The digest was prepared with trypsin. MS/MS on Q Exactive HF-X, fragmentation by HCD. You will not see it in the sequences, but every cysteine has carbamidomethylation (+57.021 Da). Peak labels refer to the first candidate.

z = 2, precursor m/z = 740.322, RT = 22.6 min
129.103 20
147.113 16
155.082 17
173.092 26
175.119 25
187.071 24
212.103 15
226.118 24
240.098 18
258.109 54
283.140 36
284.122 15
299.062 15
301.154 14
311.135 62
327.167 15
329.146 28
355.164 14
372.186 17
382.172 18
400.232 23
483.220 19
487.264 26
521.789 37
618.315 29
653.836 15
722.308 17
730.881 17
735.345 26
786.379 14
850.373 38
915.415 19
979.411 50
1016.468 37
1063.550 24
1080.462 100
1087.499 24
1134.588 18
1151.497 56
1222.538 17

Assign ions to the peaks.
y1 +R at 175.12 | y3 +PQ at 400.23 | y4 +S at 487.26 | y6 +TM[Oxidation] at 735.35 | y7 +D at 850.37 | y8 +E at 979.41 | y9 +T at 1080.46 | y10 +A at 1151.50 | y11 +A at 1222.54 | b2 +EG at 187.07 | b3 +A at 258.11 | b4 +A at 329.15 | y7-CH4SO at 786.38 | y8-CH4SO at 915.42 | y9-CH4SO at 1016.47 | y10-CH4SO at 1087.50 | b3-H2O at 240.10 | b4-H2O at 311.14 | b5-H2O at 382.17 | b6-H2O at 483.22 | int AT-H2O at 155.08 | int AT at 173.09 | int PQ at 226.12

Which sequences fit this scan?
  EGAAATEDTM[Oxidation]SPQR (99%)

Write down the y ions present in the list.
y1, y3, y4, y6, y7, y8, y9, y10 and y11.

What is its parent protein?
CS domain-containing protein (Partial) (Esi_0292_0013, D8LKA9), residues 288 to 301.

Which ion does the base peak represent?
m/z 1080.462 represents y9, namely the last 9 residues (TEDTMSPQR), charge 1+.